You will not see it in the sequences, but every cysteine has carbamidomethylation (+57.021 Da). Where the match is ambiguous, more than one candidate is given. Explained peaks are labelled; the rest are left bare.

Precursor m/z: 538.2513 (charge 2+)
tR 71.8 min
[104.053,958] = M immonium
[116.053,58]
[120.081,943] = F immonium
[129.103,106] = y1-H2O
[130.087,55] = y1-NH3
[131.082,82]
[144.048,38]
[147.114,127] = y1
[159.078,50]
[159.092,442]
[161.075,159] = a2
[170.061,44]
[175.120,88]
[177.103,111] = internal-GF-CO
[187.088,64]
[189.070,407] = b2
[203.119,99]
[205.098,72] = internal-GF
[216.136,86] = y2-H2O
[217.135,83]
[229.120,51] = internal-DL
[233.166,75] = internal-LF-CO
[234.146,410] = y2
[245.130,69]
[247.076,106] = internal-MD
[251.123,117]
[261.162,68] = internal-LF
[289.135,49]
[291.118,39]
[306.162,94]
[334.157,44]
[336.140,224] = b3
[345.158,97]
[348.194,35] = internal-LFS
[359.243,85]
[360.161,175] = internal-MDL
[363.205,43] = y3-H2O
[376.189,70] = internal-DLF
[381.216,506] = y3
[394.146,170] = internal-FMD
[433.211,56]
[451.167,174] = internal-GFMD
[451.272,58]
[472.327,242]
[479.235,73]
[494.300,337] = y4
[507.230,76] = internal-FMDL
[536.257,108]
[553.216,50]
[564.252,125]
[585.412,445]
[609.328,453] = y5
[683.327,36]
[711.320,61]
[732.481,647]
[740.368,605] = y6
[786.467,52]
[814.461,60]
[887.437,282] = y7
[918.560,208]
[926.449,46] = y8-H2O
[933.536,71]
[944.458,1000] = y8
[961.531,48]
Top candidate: MGFMDLFSK
Certainty: very strong
Could also be: none found
Elemental formula: C49H74N10O13S2 | Mass error: +0.2 ppm | Share of listed intensity explained: 67% | Source protein: Kallistatin (SERPINA4, A0A6J2B954) | Residues: 336-344
Probable co-eluting peptide: SAWFLIALR, 2+, precursor 538.82. Ions: 159.08 b2, 175.12 y1, 345.16 b3, 359.24 y3, 472.33 y4, 585.41 y5, 732.48 y6, 918.56 y7

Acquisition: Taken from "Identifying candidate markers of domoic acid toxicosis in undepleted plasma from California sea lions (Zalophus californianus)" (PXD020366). The sample derives from Zalophus californianus. Re-analysis of undepleted plasma from California sea lions with or without chronic domoic acid toxicosis, to find candidate protein markers of the disease. 31 plasma samples (14 with toxicosis, 17 without) were analysed in randomized order by label-free shotgun proteomics, with a pooled sample as technical replicate. Experimental condition: material: plasma, undepleted. Peptides were produced with trypsin as the protease. Spectra were acquired on Orbitrap Fusion Lumos.